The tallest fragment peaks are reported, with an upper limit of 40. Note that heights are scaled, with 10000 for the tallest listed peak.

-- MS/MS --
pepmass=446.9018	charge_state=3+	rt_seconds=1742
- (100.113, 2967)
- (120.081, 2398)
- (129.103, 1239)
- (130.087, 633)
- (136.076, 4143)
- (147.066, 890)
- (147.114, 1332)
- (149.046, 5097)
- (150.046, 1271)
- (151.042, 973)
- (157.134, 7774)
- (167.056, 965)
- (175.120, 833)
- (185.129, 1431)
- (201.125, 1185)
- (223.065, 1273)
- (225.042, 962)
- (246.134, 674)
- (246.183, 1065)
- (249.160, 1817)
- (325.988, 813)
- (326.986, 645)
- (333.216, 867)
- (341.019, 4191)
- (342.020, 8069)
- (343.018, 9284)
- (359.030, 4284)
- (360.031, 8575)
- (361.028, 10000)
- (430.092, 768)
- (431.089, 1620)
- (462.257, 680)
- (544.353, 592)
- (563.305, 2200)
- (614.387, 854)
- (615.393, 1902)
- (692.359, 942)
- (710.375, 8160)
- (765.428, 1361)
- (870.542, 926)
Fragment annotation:
147.11  y1 +K
129.10  y1-H2O
130.09  y1-NH3
136.08  Imm-Y
Putative peptide: VDLLEYAHHNK (0.60)
Neutral mass: 1337.684 Da

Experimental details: Organism of origin: Saccharomyces cerevisiae. Sample details: material: mitochondria; genotype: fmp40 deletion; method: Orbitrap Exploris 480, DDA positive mode. Digest: trypsin. Fragmentation was carried out by HCD.